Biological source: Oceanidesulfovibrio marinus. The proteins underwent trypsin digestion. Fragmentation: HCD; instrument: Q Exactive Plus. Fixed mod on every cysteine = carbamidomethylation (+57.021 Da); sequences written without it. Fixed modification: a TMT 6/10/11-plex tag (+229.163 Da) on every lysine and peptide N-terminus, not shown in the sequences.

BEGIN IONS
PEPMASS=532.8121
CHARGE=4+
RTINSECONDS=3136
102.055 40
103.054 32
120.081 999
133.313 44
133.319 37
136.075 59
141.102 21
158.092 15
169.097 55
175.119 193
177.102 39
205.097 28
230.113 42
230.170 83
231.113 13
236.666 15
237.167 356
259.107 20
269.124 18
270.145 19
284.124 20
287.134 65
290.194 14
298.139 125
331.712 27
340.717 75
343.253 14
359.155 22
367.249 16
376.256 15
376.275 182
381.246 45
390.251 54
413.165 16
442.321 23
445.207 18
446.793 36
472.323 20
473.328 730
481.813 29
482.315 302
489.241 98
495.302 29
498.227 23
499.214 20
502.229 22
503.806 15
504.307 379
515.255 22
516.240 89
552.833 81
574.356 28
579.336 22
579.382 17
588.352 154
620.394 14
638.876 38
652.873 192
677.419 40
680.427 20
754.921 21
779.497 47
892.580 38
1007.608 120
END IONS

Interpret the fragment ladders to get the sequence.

A precursor at m/z 532.8121 with charge 4+ means a neutral mass of 2127.219 Da.

y fragments, read from the C-terminus, starting with one water and one proton (19.018):
y1 376.275: +357.257 = K(+229.16)
y2 473.328: +97.053 = P
y3 620.394: +147.066 = F
y4 677.419: +57.025 = G
Remaining mass between the last y ion and MH+: 1450.81 = an open gap

b series, reading in from the N-terminus, initial value a proton (1.007):
b1 343.253: +342.246 = L/I with the terminal +229.16
b2 442.321: +99.068 = V
b3 579.382: +137.061 = H
b4 680.427: +101.045 = T
b5 779.497: +99.070 = V
b6 892.580: +113.083 = L/I
b7 1007.608: +115.028 = D

b 1007.608 plus y 677.419 differs from the neutral mass plus two protons by 444.21 = an open gap

These steps get as far as LVHTVLD{444.21}GFPK, leaving the gaps open. Each L may be isoleucine.

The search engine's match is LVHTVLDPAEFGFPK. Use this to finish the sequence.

444.21 Da is PAEF, whose residues add up to 444.201.
The peptide's calculated mass is 2127.213 Da.

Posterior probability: 99%
Assigned peaks:
  102.06 E immonium
  120.08 F immonium
  141.10 PA-CO internal
  169.10 PA internal
  177.10 FG-CO internal
  205.10 FG internal
  230.17 intact tag
  237.17 y2(2+)
  284.12 DPA internal
  290.19 b3(2+)
  298.14 PAE internal
  331.71 b4-H2O(2+)
  340.72 b4(2+)
  343.25 b1
  376.28 y1
  381.25 b5-H2O(2+)
  390.25 b5(2+)
  413.17 DPAE internal
  442.32 b2
  445.21 PAEF internal
  446.79 b6(2+)
  473.33 y2
  495.30 b7-H2O(2+)
  502.23 PAEFG internal
  504.31 b7(2+)
  552.83 b8(2+)
  579.38 b3
  588.35 b9(2+)
  620.39 y3
  652.87 b10(2+)
  677.42 y4
  680.43 b4
  754.92 b12(2+)
  779.50 b5
  892.58 b6
  1007.61 b7